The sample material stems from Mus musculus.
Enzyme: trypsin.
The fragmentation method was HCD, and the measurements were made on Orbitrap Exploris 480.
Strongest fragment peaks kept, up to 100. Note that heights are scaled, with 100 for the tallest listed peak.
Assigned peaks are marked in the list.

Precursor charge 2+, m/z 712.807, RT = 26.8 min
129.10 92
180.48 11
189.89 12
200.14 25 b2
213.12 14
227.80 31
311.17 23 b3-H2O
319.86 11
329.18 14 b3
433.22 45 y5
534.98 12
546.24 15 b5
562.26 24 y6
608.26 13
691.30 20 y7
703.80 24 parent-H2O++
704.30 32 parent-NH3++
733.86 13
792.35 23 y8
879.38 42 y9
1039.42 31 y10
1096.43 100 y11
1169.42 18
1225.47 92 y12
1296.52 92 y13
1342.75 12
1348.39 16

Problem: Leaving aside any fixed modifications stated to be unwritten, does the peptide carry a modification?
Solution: Yes, the following: carbamidomethylation on C5.

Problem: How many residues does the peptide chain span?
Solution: 14 amino acid residues.

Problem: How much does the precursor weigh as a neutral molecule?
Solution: 1423.599 Da, which is the difference m/z − 1.00728 multiplied by 2.

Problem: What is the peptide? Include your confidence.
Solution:
  KAEGC[Carbamidomethyl]STEEGSGGR (99%)

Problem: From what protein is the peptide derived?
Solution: Cleavage and polyadenylation specificity factor subunit 1 (Cpsf1, Q9EPU4), residues 910 to 923.